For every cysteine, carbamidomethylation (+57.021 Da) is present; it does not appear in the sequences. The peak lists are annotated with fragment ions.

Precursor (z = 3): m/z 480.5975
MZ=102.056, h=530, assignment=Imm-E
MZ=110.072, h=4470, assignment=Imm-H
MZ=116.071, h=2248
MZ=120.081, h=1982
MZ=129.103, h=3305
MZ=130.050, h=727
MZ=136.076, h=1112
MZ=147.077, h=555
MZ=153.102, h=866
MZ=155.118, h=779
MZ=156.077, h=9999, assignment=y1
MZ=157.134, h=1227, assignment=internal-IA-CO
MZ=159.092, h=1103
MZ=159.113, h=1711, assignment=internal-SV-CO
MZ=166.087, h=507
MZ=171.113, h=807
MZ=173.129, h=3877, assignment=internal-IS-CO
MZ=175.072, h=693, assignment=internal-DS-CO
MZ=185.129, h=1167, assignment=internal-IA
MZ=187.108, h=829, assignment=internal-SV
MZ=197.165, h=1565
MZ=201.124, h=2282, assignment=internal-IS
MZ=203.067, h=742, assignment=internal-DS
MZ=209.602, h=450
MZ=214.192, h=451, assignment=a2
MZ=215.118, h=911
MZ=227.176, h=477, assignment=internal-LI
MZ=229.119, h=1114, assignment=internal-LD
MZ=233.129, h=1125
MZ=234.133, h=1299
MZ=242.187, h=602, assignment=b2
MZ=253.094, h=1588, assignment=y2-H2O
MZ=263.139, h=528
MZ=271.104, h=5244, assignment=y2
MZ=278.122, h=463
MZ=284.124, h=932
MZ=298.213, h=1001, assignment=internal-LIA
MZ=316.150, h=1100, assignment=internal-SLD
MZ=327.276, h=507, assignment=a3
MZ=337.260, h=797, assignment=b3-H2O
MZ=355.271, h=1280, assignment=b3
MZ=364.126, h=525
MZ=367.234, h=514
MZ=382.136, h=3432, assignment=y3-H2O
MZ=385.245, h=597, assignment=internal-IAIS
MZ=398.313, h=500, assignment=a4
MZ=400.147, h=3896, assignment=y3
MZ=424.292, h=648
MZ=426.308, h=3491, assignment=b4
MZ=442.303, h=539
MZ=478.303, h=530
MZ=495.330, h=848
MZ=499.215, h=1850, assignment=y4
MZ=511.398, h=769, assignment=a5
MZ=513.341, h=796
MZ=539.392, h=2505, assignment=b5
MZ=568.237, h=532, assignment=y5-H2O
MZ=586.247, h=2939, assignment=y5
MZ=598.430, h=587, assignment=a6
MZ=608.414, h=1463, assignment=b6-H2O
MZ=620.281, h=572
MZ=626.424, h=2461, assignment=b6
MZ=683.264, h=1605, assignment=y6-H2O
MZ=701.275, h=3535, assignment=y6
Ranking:
* KLIAISLDSVEDH (very high)
Modified residues: none
Molecular formula: C63H106N16O22
Calculated mass: 1438.7668 Da
Precursor mass error: +2.7 ppm
Matched intensity: 73%
Precursor neutral mass: 1438.771 Da

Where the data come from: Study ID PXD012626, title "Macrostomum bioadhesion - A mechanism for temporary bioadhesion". Source organism: Macrostomum lignano. Conditions of this sample: strain: DV1; material: tail tissue; extract: deglycosylated. The protease here was Lys-N. The instrument was Q Exactive, and the fragmentation method was HCD.